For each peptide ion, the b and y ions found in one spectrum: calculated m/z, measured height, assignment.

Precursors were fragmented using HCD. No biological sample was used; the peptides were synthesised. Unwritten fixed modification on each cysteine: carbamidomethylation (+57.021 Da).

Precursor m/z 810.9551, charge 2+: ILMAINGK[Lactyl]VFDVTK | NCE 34
147.113, 12% [y1+]
227.175, 100% [b2+]
248.160, 19% [y2+]
347.229, 14% [y3+]
358.216, 34% [b3+]
429.253, 25% [b4+]
462.256, 24% [y4+]
542.337, 3% [b5+]
609.324, 38% [y5+]
656.380, 2% [b6+]
708.393, 30% [y6+]
908.509, 8% [y7+]
965.530, 40% [y8+]
1079.573, 66% [y9+]
1192.657, 30% [y10+]
1263.694, 34% [y11+]
1394.735, 30% [y12+]
1507.819, 4% [y13+]

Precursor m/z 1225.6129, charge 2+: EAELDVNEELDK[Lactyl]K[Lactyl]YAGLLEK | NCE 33
147.113, 34% [y1+]
201.087, 39% [b2+]
276.155, 41% [y2+]
330.130, 91% [b3+]
389.239, 63% [y3+]
558.241, 28% [b5+]
559.345, 99% [y5+]
630.382, 98% [y6+]
793.445, 100% [y7+]
993.562, 54% [y8+]
1193.678, 33% [y9+]
1308.705, 45% [y10+]
1421.789, 29% [y11+]
1550.831, 31% [y12+]
1793.917, 33% [y14+]

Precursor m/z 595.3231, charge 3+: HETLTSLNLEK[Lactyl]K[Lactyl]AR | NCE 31
175.119, 50% [y1+]
223.640, 1% [y3++]
246.156, 48% [y2+]
267.109, 25% [b2+]
291.648, 1% [b5++]
323.698, 14% [y4++]
368.156, 8% [b3+]
388.219, 1% [y5++]
391.706, 1% [b7++]
444.761, 9% [y6++]
446.272, 43% [y3+]
448.727, 4% [b8++]
481.241, 21% [b4+]
501.783, 1% [y7++]
505.269, 6% [b9++]
569.791, 1% [b10++]
582.288, 13% [b5+]
646.388, 100% [y4+]
669.320, 30% [b6+]
759.430, 5% [y12++]
769.907, 1% [b12++]
775.431, 97% [y5+]
782.404, 28% [b7+]
888.515, 30% [y6+]
896.447, 43% [b8+]
1002.558, 41% [y7+]
1009.531, 6% [b9+]
1115.642, 2% [y8+]
1138.574, 7% [b10+]
1202.674, 1% [y9+]
1338.690, 4% [b11+]
1416.806, 1% [y11+]

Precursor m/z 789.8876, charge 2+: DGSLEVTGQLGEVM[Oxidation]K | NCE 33
147.113, 83% [y1+]
173.056, 31% [b2+]
260.088, 100% [b3+]
294.148, 47% [y2+]
373.172, 37% [b4+]
393.217, 30% [y3+]
502.214, 23% [b5+]
579.281, 50% [y5+]
759.352, 53% [b8+]
877.445, 28% [y8+]
978.492, 56% [y9+]
1077.561, 36% [y10+]
1206.604, 40% [y11+]

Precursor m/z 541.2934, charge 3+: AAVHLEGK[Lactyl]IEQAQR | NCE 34
143.081, 3% [b2+]
175.119, 42% [y1+]
242.150, 3% [b3+]
303.178, 9% [y2+]
374.215, 28% [y3+]
379.209, 24% [b4+]
439.740, 10% [b8++]
492.293, 21% [b5+]
502.273, 56% [y4+]
621.336, 21% [b6+]
622.336, 9% [y10++]
631.316, 100% [y5+]
678.357, 16% [b7+]
744.400, 43% [y6+]
878.473, 57% [b8+]
991.557, 10% [b9+]

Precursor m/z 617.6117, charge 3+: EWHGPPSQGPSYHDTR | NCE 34
175.119, 15% [y1+]
227.098, 4% [b3++]
264.630, 11% [y4++]
276.167, 100% [y2+]
304.135, 2% [b5++]
316.129, 1% [b2+]
346.162, 4% [y5++]
352.661, 3% [b6++]
389.678, 3% [y6++]
391.194, 15% [y3+]
438.204, 17% [y7++]
453.188, 28% [b3+]
466.715, 16% [y8++]
510.210, 11% [b4+]
528.253, 27% [y4+]
574.260, 3% [y10++]
607.262, 5% [b5+]
622.786, 8% [y11++]
671.313, 41% [y12++]
691.316, 22% [y5+]
699.823, 14% [y13++]
704.315, 1% [b6+]
768.353, 5% [y14++]
778.348, 27% [y6+]
788.334, 1% [b14++]
791.347, 5% [b7+]
875.401, 40% [y7+]
919.406, 4% [b8+]
932.422, 51% [y8+]
976.427, 11% [b9+]
1060.481, 7% [y9+]
1147.513, 11% [y10+]
1244.565, 29% [y11+]
1341.618, 2% [y12+]
1398.640, 2% [y13+]

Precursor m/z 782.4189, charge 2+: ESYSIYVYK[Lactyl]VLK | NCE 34
147.113, 36% [y1+]
217.082, 20% [b2+]
260.197, 17% [y2+]
359.265, 16% [y3+]
559.381, 31% [y4+]
722.445, 52% [y5+]
743.325, 15% [b6+]
821.513, 32% [y6+]
984.576, 100% [y7+]
1097.661, 18% [y8+]
1184.693, 30% [y9+]

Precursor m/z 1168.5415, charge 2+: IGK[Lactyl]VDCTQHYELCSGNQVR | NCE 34
175.119, 25% [y1+]
371.229, 67% [b3+]
933.897, 15% [y15++]
1225.563, 100% [y10+]